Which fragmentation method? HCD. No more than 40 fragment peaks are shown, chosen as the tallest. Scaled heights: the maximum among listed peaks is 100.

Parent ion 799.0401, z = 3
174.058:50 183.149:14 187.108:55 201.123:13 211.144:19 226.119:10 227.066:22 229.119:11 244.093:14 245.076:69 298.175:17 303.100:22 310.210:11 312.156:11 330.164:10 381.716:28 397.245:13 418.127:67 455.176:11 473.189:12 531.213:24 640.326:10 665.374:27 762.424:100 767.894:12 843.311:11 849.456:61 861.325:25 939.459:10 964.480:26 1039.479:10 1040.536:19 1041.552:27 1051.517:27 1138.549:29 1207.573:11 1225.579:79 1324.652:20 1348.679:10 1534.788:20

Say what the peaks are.
- y(2) +PA, 187.108
- y(6), 665.374
- y(7) +P, 762.424
- y(7)++, 381.716
- y(8) +S, 849.456
- y(9) +D, 964.480
- y(10) +S, 1051.517
- y(11) +S, 1138.549
- y(12) +S, 1225.579
- y(13) +V, 1324.652
- y(15) +PL, 1534.788
- y(15)++, 767.894
- b(1) +[Acetyl]-M, 174.058
- b(2) +E, 303.100
- b(3) +D, 418.127
- b(4) +L, 531.213
- b(7) +DQS, 861.325
- y(12)-H2O, 1207.573
- b(7)-H2O, 843.311
- internal PL-CO, 183.149
- internal DL-CO, 201.123
- internal PL, 211.144
- internal PQ, 226.119
- internal ED-H2O, 227.066
- internal DL, 229.119
- internal DQ, 244.093
- internal ED, 245.076
- internal SPL, 298.175
- internal PLV, 310.210
- internal SPLV, 397.245
- internal EDLD, 473.189

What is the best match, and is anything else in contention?
[Acetyl]-MEDLDQSPLVSSSDSPPRPQPA 0.99

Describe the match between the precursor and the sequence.
A theoretical m/z of 799.0409 puts the error at -1.0 ppm.